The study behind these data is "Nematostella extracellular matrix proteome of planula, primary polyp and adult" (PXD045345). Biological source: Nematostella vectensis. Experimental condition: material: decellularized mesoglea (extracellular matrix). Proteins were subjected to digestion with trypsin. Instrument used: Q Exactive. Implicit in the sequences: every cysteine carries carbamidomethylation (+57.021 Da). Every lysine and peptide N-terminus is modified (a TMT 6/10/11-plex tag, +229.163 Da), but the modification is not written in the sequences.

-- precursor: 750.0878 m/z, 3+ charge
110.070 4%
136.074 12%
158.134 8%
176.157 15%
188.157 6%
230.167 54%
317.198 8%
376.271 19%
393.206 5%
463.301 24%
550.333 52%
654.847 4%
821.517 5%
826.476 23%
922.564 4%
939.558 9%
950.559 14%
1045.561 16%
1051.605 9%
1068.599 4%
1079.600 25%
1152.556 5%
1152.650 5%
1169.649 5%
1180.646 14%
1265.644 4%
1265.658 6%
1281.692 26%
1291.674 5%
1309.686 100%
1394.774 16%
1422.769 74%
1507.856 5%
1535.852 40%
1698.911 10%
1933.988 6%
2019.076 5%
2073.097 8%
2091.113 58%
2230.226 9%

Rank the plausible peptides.
SFKEETELLYSSK
Posterior probability: 99%
Next best: none in contention

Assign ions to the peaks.
ion	m/z
Imm-Y	136.074
cleaved tag	230.167
b1	317.198
y1	376.271
y2	463.301
y3	550.333
b3	821.517
y5	826.476
a4	922.564
y6	939.558
b4	950.559
a5	1051.605
y7	1068.599
b5	1079.600
a6	1152.650
y8	1169.649
b6	1180.646
a7	1281.692
b7-H2O	1291.674
b7	1309.686
a8	1394.774
b8	1422.769
a9	1507.856
b9	1535.852
b10	1698.911